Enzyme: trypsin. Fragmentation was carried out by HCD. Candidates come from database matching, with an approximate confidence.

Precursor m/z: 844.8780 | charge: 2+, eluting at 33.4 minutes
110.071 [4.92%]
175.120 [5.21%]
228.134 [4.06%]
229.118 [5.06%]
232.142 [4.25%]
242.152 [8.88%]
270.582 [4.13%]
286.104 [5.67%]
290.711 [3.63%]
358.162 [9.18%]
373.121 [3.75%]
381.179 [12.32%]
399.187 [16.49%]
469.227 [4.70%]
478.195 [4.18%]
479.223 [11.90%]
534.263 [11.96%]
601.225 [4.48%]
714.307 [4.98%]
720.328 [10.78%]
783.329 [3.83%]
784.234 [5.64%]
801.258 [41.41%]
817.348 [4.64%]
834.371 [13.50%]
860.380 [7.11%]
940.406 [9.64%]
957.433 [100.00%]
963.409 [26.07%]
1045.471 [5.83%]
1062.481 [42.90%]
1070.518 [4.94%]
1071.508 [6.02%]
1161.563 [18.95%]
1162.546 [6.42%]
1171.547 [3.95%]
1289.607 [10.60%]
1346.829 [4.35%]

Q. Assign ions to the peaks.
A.
110.071,imm H
175.120,y1
229.118,b2
358.162,b3
479.223,y7 2+
601.225,b5-H2O
714.307,b6-H2O
860.380,y6
940.406,y7-NH3
957.433,y7
1070.518,y8
1171.547,y9

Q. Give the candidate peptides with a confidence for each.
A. IDEC[Carbamidomethyl]TIPPYC[Carbamidomethyl]HQR
Est. probability: 99%